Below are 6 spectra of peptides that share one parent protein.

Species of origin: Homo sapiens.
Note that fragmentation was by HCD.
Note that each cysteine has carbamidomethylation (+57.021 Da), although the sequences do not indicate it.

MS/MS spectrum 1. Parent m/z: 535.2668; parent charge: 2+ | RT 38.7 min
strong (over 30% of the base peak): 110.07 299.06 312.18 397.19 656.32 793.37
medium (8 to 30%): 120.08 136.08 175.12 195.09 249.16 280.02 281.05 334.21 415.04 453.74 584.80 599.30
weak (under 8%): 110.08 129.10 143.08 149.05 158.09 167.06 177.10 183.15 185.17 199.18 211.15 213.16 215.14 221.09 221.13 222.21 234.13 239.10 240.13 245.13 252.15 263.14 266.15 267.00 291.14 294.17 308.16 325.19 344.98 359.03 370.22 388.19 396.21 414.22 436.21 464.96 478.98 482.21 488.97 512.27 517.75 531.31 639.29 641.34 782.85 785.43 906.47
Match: YLHGSAEHR
Certainty: 0.99
Fragment assignments: 110.07 Imm-H, 136.08 Imm-Y, 158.09 y1-NH3, 175.12 y1, 195.09 int(HG), 249.16 a2, 294.17 y2-H2O, 312.18 y2, 388.19 y7-H2O 2+, 396.21 b3-H2O, 397.19 y7 2+, 414.22 b3, 453.74 y8 2+, 512.27 y4, 599.30 y5, 639.29 y6-NH3, 656.32 y6, 793.37 y7, 906.47 y8

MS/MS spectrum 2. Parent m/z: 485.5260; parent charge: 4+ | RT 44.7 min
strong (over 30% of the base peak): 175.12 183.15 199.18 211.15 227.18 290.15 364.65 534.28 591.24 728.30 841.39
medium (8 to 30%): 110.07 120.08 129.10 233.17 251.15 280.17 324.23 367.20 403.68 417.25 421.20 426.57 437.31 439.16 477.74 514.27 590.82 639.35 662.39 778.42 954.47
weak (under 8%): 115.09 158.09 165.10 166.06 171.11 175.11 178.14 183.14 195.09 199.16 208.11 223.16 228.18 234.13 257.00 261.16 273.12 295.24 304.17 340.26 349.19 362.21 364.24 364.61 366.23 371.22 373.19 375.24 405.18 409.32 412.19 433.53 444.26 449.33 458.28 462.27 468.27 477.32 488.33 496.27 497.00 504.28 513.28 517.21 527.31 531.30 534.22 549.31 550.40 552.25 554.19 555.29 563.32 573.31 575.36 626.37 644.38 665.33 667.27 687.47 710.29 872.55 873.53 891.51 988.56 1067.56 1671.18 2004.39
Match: VKFLSSPLLILHGEDDR
Certainty: 0.99
Fragment assignments: 110.07 Imm-H, 120.08 Imm-F, 158.09 y1-NH3, 175.12 y1, 195.09 int(HG), 199.18 int(LL-CO), 211.15 b2-NH3, 223.16 int(LH-CO), 227.18 int(LL), 233.17 int(FL-CO), 251.15 int(LH), 261.16 int(FL), 273.12 y2-NH3, 290.15 y2, 324.23 int(PLL), 340.26 int(LLI), 364.24 int(ILH), 364.65 y6 2+, 371.22 b7-H2O 2+, 375.24 b3, 405.18 y3, 412.19 y7-H2O 2+, 421.20 y7 2+, 426.57 y11 3+, 437.31 int(PLLI), 439.16 int(HGED), 477.32 int(LILH), 477.74 y8 2+, 488.33 b4, 534.22 y4, 534.28 y9 2+, 550.40 int(PLLIL), 575.36 b5, 590.82 y10 2+, 591.24 y5, 639.35 y11 2+, 644.38 b6-H2O, 662.39 b6, 687.47 int(PLLILH), 710.29 y6-H2O, 728.30 y6, 841.39 y7, 954.47 y8, 1067.56 y9

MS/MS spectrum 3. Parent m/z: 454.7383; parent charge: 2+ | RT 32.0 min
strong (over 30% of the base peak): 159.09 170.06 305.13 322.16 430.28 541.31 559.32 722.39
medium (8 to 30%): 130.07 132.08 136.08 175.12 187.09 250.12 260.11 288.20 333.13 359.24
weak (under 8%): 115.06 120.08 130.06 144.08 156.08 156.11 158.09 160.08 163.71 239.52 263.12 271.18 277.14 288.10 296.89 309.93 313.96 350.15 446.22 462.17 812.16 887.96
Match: WYEAALR
Certainty: 0.99
Fragment assignments: 136.08 Imm-Y, 158.09 y1-NH3, 159.09 Imm-W, 175.12 y1, 271.18 y2-NH3, 288.20 y2, 322.16 a2, 350.15 b2, 359.24 y3, 430.28 y4, 446.22 precursor-NH3 2+, 541.31 y5-H2O, 559.32 y5, 722.39 y6

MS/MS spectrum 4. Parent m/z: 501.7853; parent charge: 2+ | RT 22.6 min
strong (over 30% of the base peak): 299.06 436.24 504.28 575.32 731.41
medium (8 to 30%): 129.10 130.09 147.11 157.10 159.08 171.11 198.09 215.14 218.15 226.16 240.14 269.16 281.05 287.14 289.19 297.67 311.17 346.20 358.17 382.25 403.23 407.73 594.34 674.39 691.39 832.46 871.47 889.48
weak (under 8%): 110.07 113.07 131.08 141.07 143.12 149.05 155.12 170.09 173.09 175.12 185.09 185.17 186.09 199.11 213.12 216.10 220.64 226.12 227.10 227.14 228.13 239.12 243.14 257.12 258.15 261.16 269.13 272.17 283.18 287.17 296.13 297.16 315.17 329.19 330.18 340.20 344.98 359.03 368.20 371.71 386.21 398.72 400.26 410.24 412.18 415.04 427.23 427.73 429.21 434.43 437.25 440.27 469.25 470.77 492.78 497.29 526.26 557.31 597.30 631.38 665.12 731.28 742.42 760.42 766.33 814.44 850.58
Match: LGTGVATNAAK
Certainty: 0.99
Fragment assignments: 129.10 y1-H2O, 130.09 y1-NH3, 131.08 int(GT-CO), 141.07 int(GT-H2O), 143.12 a2, 147.11 y1, 157.10 int(GV), 159.08 int(GT), 171.11 b2, 173.09 int(AT), 186.09 int(NA), 198.09 int(TN-H2O), 216.10 int(TN), 218.15 y2, 228.13 int(GVA), 240.14 int(TGV-H2O), 257.12 int(NAA), 258.15 int(TGV), 287.14 int(ATN), 289.19 y3, 311.17 b4-H2O, 315.17 int(GTGV), 329.19 b4, 358.17 int(ATNA), 386.21 y4-NH3, 403.23 y4, 407.73 y9-H2O 2+, 410.24 b5-H2O, 436.24 y10-H2O 2+, 492.78 precursor-H2O 2+, 504.28 y5, 557.31 y6-H2O, 575.32 y6, 674.39 y7, 731.41 y8, 814.44 y9-H2O, 832.46 y9, 871.47 y10-H2O, 889.48 y10

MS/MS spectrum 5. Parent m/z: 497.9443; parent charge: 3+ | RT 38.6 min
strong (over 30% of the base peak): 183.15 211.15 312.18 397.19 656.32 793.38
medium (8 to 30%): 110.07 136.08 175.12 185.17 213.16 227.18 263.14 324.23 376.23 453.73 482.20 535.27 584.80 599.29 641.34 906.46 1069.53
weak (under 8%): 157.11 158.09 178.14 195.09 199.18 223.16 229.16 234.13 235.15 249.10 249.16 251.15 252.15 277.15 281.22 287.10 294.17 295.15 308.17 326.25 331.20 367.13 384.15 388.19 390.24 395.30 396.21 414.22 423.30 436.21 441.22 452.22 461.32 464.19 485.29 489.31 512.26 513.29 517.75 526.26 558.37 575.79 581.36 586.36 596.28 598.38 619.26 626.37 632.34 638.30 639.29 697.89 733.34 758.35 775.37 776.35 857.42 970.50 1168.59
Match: PIIVYLHGSAEHR
Certainty: 0.99
Fragment assignments: 110.07 Imm-H, 136.08 Imm-Y, 157.11 y1-H2O, 158.09 y1-NH3, 175.12 y1, 183.15 a2, 185.17 int(IV-CO), 195.09 int(HG), 199.18 int(II-CO), 211.15 b2, 213.16 int(IV), 223.16 int(LH-CO), 227.18 int(II), 235.15 int(VY-CO), 249.16 int(YL-CO), 251.15 int(LH), 263.14 int(VY), 277.15 int(YL), 294.17 y2-H2O, 295.15 y2-NH3, 308.17 int(LHG), 312.18 y2, 324.23 b3, 326.25 int(IIV), 376.23 int(IVY), 388.19 y7-H2O 2+, 395.30 a4, 397.19 y7 2+, 414.22 int(YLH), 423.30 b4, 441.22 y3, 453.73 y8 2+, 489.31 int(IIVY), 512.26 y4, 513.29 int(VYLH), 526.26 y9-H2O 2+, 535.27 y9 2+, 558.37 a5, 575.79 y10-H2O 2+, 584.80 y10 2+, 586.36 b5, 599.29 y5, 632.34 y11-H2O 2+, 638.30 y6-H2O, 639.29 y6-NH3, 641.34 y11 2+, 656.32 y6, 697.89 y12 2+, 775.37 y7-H2O, 776.35 y7-NH3, 793.38 y7, 906.46 y8, 1069.53 y9, 1168.59 y10

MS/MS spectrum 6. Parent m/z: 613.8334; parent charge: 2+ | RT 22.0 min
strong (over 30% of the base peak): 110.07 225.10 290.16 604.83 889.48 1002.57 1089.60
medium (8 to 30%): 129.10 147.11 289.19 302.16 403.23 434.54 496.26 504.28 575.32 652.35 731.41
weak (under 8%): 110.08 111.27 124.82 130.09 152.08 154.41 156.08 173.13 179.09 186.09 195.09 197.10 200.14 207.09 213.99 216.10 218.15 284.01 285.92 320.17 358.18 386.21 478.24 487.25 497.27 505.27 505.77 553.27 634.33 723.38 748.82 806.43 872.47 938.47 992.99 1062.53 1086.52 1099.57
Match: HSLGTGVATNAAK
Certainty: 0.99
Fragment assignments: 110.07 Imm-H, 129.10 y1-H2O, 130.09 y1-NH3, 147.11 y1, 186.09 int(NA), 197.10 a2, 200.14 y2-H2O, 207.09 b2-H2O, 216.10 int(TN), 218.15 y2, 225.10 b2, 289.19 y3, 320.17 b3-H2O, 358.18 int(ATNA), 386.21 y4-NH3, 403.23 y4, 478.24 b5-H2O, 487.25 y5-NH3, 496.26 b5, 504.28 y5, 553.27 b6, 575.32 y6, 604.83 precursor-H2O 2+, 634.33 b7-H2O, 652.35 b7, 723.38 b8, 731.41 y8, 806.43 b9-H2O, 872.47 y10-NH3, 889.48 y10, 938.47 b10, 1002.57 y11, 1062.53 b12-H2O, 1089.60 y12

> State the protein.
Protein ABHD12B (ABHD12B, Q7Z5M8).

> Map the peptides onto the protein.
WYEAALR (130-136), PIIVYLHGSAEHR (140-152), YLHGSAEHR (144-152), HSLGTGVATNAAK (216-228), LGTGVATNAAK (218-228), VKFLSSPLLILHGEDDR (289-305).

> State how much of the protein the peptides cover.
Together they cover 50 out of 362 residues (14%).